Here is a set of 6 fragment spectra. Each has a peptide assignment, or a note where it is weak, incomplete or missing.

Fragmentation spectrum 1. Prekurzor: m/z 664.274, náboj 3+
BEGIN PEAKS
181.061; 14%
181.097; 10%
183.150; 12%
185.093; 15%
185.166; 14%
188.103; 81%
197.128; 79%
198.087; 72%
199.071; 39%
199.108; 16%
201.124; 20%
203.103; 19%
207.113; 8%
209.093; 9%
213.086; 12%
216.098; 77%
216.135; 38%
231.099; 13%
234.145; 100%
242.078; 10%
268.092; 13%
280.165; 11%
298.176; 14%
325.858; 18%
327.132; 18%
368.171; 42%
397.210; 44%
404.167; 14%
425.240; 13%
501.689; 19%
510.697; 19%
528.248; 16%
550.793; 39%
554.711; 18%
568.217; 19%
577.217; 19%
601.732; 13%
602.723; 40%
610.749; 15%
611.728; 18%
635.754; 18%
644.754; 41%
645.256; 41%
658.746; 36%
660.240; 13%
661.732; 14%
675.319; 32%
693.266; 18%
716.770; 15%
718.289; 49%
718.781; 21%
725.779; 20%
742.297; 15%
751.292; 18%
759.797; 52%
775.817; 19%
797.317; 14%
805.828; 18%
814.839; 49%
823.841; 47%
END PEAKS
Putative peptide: NTEPVLDSDGSYFMYSK plus a calcium ion in place of two protons (+37.947 Da), site not determined
Probability correct: 90%
Precursor neutral mass: 1989.800 Da
Assignments: 188.103 a2 | 197.128 internal-PV | 198.087 b2-H2O | 199.071 b2-NH3 | 199.108 y3^2 | 203.103 internal-TE-CO | 213.086 internal-TE-H2O | 216.098 b2 | 216.135 y2-H2O | 231.099 internal-TE | 234.145 y2 | 327.132 b3-H2O | 397.210 y3 | 425.240 internal-PVLD | 528.248 y4 | 568.217 y9^2 | 602.723 y10-H2O^2 | 611.728 y10^2 | 660.240 y11-H2O^2 | 675.319 y5 | 716.770 y12-H2O^2 | 725.779 y12^2 | 814.839 y14-H2O^2 | 823.841 y14^2

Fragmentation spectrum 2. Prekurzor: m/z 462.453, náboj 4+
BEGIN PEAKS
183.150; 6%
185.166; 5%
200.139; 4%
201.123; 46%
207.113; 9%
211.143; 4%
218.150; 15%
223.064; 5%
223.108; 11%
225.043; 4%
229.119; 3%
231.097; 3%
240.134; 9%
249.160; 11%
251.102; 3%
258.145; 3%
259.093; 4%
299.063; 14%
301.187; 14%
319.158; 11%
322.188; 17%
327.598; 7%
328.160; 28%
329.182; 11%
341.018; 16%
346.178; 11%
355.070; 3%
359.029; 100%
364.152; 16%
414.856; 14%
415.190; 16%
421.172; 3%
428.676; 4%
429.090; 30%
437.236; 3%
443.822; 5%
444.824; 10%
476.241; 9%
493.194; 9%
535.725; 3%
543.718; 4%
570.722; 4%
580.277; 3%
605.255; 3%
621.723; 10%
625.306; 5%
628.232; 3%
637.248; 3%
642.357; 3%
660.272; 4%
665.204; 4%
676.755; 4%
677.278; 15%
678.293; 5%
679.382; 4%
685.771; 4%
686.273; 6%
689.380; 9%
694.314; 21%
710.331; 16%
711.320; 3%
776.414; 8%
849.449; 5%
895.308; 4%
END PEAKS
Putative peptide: YSLIPDEEEEKEEAK + a calcium ion in place of two protons (+37.947 Da) (site open)
Probability correct: 40%
Precursor neutral mass: 1845.783 Da
Assignments: 200.139 y2-H2O | 201.123 y2-NH3 | 218.150 y2 | 223.108 a2 | 251.102 b2 | 329.182 y3-H2O | 346.178 b3-H2O | 476.241 y4 | 628.232 y10-H2O^2 | 637.248 y10^2 | 676.755 y11-H2O^2 | 677.278 b11-H2O^2 | 685.771 y11^2 | 686.273 b11^2

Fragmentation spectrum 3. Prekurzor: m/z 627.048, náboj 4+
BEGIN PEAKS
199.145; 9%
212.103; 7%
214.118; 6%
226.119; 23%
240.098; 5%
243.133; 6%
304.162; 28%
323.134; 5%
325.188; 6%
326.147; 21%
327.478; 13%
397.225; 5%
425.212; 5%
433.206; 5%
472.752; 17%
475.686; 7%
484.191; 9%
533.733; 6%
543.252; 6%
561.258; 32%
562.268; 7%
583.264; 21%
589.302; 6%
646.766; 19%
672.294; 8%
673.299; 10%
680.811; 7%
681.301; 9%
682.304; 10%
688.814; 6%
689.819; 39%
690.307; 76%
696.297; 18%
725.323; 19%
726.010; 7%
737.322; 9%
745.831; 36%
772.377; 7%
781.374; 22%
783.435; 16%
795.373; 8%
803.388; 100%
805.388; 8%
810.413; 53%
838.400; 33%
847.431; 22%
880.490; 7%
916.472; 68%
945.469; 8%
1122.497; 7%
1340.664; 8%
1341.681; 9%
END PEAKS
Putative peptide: VVNQGTGKDLDPNNVIIEQEER and a calcium ion in place of two protons (+37.947 Da), position not fixed by the fragments
Probability correct: 40%
Precursor neutral mass: 2504.163 Da
Assignments: 199.145 b2 | 212.103 internal-PN | 214.118 internal-VN | 243.133 internal-IE | 304.162 y2 | 326.147 internal-PNN | 425.212 internal-PNNV | 433.206 y3 | 543.252 y4-H2O | 561.258 y4 | 583.264 b11^2 | 672.294 y5-H2O | 688.814 b13^2 | 690.307 y5 | 737.322 b14-NH3^2 | 745.831 b14^2 | 795.373 b15^2 | 803.388 y6 | 916.472 y7 | 1340.664 y11

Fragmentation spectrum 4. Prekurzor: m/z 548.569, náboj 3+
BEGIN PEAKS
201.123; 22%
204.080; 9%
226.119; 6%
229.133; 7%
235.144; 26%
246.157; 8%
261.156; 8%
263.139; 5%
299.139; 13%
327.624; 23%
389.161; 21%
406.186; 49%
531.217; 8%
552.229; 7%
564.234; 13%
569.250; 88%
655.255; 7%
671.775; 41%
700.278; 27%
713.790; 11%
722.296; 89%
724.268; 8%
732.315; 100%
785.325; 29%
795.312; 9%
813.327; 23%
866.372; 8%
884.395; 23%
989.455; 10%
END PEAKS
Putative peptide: SLTSEDSAVYYC[+57.0215]AR + a sodium ion in place of a proton (+21.982 Da) (site open)
Probability correct: 90%
Precursor neutral mass: 1642.685 Da
Assignments: 201.123 b2 | 229.133 y2-NH3 | 235.144 internal-VY-CO | 246.157 y2 | 263.139 internal-VY | 389.161 y3-NH3 | 406.186 y3 | 552.229 y4-NH3 | 569.250 y4 | 655.255 b6 | 671.775 y11^2 | 713.790 y12-NH3^2 | 722.296 y12^2 | 724.268 b7-H2O | 732.315 y5 | 795.312 b8-H2O | 813.327 b8 | 989.455 y8

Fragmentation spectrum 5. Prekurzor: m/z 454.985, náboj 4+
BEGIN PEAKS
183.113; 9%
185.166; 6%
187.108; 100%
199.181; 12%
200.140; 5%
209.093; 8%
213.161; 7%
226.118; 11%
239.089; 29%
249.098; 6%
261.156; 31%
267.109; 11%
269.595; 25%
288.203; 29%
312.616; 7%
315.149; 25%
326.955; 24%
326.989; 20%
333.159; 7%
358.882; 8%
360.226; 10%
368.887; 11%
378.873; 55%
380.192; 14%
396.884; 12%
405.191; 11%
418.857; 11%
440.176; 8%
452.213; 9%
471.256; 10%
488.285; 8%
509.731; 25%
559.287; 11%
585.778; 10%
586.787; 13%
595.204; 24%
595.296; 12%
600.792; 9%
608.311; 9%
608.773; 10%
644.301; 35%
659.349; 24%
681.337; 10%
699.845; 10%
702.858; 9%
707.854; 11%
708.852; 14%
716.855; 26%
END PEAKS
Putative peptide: GLDVDSLVIEHIQVNK, carrying a calcium ion in place of two protons (+37.947 Da) at an undetermined site
Probability correct: 40%
Precursor neutral mass: 1815.911 Da
Assignments: 261.156 y2 | 360.226 y3 | 471.256 y4-NH3 | 488.285 y4 | 559.287 y9^2 | 608.773 b11^2 | 659.349 y11^2 | 707.854 y12-H2O^2 | 716.855 y12^2

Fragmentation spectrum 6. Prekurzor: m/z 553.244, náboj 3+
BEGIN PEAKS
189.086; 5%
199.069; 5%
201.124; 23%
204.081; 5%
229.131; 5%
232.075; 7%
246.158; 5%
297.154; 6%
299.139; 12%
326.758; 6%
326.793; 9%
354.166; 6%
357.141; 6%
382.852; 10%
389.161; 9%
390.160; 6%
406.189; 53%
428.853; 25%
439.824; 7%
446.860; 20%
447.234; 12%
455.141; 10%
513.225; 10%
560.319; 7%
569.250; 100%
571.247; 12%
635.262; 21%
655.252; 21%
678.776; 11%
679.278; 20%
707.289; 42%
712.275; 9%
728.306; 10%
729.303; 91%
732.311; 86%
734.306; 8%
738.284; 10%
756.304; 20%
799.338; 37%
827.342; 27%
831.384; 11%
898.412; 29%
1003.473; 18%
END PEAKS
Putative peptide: SLTSEDTAVYYC[+57.0215]AR with a sodium ion in place of a proton (+21.982 Da); the site is not settled
Probability correct: 90%
Precursor neutral mass: 1656.710 Da
Assignments: 189.086 internal-TS | 201.124 b2 | 204.081 internal-C[+57.0215]A-CO | 229.131 y2-NH3 | 232.075 internal-C[+57.0215]A | 246.158 y2 | 389.161 y3-NH3 | 406.189 y3 | 455.141 internal-TSE[+21.9819]D | 569.250 y4 | 635.262 y10^2 | 655.252 b6 | 678.776 y11^2 | 728.306 a7 | 729.303 y12^2 | 732.311 y5 | 738.284 b7-H2O | 756.304 b7 | 827.342 b8 | 831.384 y6 | 1003.473 y8

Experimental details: Cleavage enzyme: trypsin. Instrument: Q Exactive; fragmentation: HCD.